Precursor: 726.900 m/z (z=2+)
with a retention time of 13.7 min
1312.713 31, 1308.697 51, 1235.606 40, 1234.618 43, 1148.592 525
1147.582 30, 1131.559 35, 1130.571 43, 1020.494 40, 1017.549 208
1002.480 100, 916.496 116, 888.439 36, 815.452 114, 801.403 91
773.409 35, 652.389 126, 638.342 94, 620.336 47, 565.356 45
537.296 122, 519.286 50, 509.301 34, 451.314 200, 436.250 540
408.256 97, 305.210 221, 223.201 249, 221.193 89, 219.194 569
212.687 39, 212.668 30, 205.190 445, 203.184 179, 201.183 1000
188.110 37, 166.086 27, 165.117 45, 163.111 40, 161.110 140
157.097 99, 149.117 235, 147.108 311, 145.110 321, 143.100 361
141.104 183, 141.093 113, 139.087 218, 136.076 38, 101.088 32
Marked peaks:
451.31  y1+ +K[+304.2054]
565.36  y2+ +N
652.39  y3+ +S
815.45  y4+ +Y
916.50  y5+ +T
1017.55  y6+ +T
436.25  b1+ +[+304.2054]-M
537.30  b2+ +T
638.34  b3+ +T
801.40  b4+ +Y
888.44  b5+ +S
1002.48  b6+ +N
519.29  b2-H2O+
620.34  b3-H2O+
408.26  a1+
509.30  a2+
773.41  a4+
136.08  immonium Y
305.21  intact tag
Interpretation: [+304.2054]-MTTYSNK[+304.2054]
Confidence: very high
Mods: an iTRAQ 8-plex tag on the N-terminus and an iTRAQ 8-plex tag on K7; Matched intensity: 29%; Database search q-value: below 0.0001; Source protein: Apolipoprotein Eb (A0A3Q1F5C2); Measured neutral mass: 1451.785 Da

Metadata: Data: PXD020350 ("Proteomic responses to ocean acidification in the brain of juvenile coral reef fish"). This sample is of Acanthochromis polyacanthus origin. Sample conditions: material: whole brain; time: juvenile, 5 weeks old; extract: protein, tryptic peptides, SCX fractionated; mixed channels: control and elevated CO2 (short-term, long-term, inter-generational) for sensitive and tolerant parental phenotypes. Peptides were generated by digestion with trypsin. The instrument was Q Exactive HF.